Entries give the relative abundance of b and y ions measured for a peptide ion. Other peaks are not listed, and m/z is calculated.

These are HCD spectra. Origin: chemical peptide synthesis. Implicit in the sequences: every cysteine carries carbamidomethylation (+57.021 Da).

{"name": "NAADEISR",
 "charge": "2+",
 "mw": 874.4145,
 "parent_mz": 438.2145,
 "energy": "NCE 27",
 "mz_array": [175.119, 186.087, 257.124, 262.151, 372.151, 375.235, 381.193, 504.278, 619.305, 690.342, 761.379],
 "intensity_array": [4, 35, 9, 10, 1, 15, 1, 20, 55, 100, 12],
 "ion": ["y1", "b2", "b3", "y2", "b4", "y3", "y7++", "y4", "y5", "y6", "y7"]}

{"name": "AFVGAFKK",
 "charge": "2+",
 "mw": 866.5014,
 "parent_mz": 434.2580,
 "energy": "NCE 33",
 "mz_array": [147.113, 219.113, 275.208, 275.671, 318.181, 325.205, 375.203, 398.739, 422.276, 493.313, 550.335, 649.403, 796.472],
 "intensity_array": [14, 62, 29, 1, 2, 8, 10, 5, 14, 11, 100, 93, 8],
 "ion": ["y1", "b2", "y2", "y5++", "b3", "y6++", "b4", "y7++", "y3", "y4", "y5", "y6", "y7"]}

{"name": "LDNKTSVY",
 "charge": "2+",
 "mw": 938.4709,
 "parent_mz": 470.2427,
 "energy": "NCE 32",
 "mz_array": [182.081, 229.118, 281.150, 343.161, 471.256, 572.304, 597.324, 659.336, 711.367, 758.404, 826.394],
 "intensity_array": [100, 21, 8, 5, 7, 8, 9, 22, 16, 9, 18],
 "ion": ["y1", "b2", "y2", "b3", "b4", "b5", "y5", "b6", "y6", "b7", "y7"]}